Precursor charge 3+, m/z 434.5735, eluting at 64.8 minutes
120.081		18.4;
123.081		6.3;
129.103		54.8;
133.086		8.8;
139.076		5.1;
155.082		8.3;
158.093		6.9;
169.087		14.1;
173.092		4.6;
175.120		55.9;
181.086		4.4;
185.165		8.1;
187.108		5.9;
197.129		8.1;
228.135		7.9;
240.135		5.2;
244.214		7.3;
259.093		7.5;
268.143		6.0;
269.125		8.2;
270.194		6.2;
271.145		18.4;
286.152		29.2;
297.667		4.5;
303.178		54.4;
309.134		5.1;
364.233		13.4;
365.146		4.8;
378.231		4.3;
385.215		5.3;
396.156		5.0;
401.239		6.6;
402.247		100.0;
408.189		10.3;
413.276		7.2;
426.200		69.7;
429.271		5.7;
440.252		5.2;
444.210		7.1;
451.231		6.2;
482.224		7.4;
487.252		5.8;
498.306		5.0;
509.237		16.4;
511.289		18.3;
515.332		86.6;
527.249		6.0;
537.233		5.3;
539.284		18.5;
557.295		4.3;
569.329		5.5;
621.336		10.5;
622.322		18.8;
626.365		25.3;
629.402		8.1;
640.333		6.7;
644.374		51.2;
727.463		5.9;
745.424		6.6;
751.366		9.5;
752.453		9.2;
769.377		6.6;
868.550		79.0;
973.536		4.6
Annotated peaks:
y1	175.120
y2	303.178
y3	402.247
y4	515.332
y5	644.374
y6	745.424
y8	973.536
b4	444.210
b5	557.295
y1-NH3	158.093
y2-NH3	286.152
y4-NH3	498.306
y5-H2O	626.365
b4-H2O	426.200
b5-H2O	539.284
b6-H2O	640.333
b7-H2O	769.377
a2	173.092
int VQ	228.135
Peptide: EAKDLTELVQR
Probability: 99%
PTMs: none; Theoretical neutral mass: 1300.6987 Da; Intensity explained: 53%; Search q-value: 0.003; Protein: Alpha-(1,6)-fucosyltransferase (FUT8, Q9BYC5); Precursor neutral mass: 1300.699 Da; Order not shown by the fragments: E1-K3

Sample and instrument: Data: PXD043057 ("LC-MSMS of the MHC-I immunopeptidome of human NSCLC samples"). The sample under study is from Homo sapiens. Sample conditions: material: lung tumor tissue; clinical group: non-small cell lung carcinoma; extract: MHC class I immunoprecipitation (W6/32), eluted peptides. No digest: the peptides were measured without adding a protease. The experiment used orbitrap as its mass spectrometer.